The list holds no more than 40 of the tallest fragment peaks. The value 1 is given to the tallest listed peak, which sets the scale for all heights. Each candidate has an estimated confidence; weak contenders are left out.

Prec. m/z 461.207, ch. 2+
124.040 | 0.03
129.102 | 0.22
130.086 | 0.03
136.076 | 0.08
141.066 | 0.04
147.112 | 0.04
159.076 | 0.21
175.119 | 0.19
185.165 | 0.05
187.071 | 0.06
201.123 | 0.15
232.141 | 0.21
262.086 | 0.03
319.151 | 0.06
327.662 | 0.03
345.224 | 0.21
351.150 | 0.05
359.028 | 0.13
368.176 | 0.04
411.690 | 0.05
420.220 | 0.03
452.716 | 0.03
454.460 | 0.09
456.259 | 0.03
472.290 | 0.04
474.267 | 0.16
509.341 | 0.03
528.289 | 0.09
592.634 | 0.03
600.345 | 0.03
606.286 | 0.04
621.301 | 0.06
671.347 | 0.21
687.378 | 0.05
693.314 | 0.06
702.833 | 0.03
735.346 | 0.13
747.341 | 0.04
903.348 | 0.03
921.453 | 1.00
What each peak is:
175.119,y(1)+ +R
232.141,y(2)+ +G
345.224,y(3)+ +L
474.267,y(4)+ +E
621.301,y(5)+ +M(ox)
735.346,y(6)+ +N
368.176,y(6)++
187.071,b(2)+ +GE
456.259,y(4)-H2O+
671.347,y(6)-CH4SO+
159.076,a(2)+
Leading candidate: GENM(ox)ELGR [secure, 99%]
Modifications: oxidation on M4
Formula: C35H60N12O15S
Share of listed intensity explained: 37%
Backbone bonds with an ion: 6 of 7
Neutral mass: 920.399 Da
Residues the ladder does not order: G1-E2

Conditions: Organism: Arabidopsis thaliana. Sample details: strain: Col-0; extract: anti-YFP co-immunoprecipitate. Digestion was done with trypsin. Instrument used: Q Exactive. Note that fragments of known charge are reported as if singly charged.